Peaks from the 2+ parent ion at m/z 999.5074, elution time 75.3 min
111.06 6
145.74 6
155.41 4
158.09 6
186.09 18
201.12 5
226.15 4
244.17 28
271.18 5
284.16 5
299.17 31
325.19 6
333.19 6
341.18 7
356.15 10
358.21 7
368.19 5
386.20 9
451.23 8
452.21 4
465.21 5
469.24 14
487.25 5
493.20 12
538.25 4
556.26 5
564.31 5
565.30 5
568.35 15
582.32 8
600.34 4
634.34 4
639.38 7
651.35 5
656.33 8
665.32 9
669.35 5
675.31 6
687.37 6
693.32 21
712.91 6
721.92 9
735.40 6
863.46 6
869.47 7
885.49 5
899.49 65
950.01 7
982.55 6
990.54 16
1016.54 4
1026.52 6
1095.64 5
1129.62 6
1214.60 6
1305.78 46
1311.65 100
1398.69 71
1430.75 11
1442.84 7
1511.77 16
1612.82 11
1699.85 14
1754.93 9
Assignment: NALSTLSPSTYQTTSLASR
Estimated confidence: almost certain, 99%
Modified residues: none
Molecular formula: C84H140N24O32
Mass error: -3.2 ppm
Intensity explained: 49%
Backbone bonds with an ion: 11 of 18
From protein: Putative ATP synthase protein YMF19 (YMF19, P38462)
Protein's organism: Marchantia polymorpha
Neutral mass: 1997.000 Da
Interpreted peaks: 158.09 (a2); 186.09 (b2); 201.12 (internal-LS); 271.18 (a3); 299.17 (b3); 333.19 (y3); 358.21 (a4); 368.19 (b4-H2O); 386.20 (b4); 469.24 (b5-H2O); 487.25 (b5); 582.32 (b6-H2O); 600.34 (b6); 656.33 (y12++); 669.35 (b7-H2O); 687.37 (b7); 735.40 (y7); 863.46 (y8); 1026.52 (y9); 1214.60 (y11); 1311.65 (y12); 1398.69 (y13); 1511.77 (y14); 1612.82 (y15); 1699.85 (y16)

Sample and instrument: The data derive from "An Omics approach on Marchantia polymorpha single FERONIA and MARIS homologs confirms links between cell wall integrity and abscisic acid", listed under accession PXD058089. Biological source: Marchantia polymorpha. Experimental condition: run type: fraction series; material: thallus with rhizoids; pooled conditions: Tak-1, Tak-2, Mpfer-1, Mpmri-1; extract: strong cation exchange fractionation; fraction: SCX fraction 7. The digestion used trypsin. Acquisition details: instrument Q Exactive Plus, fragmentation HCD.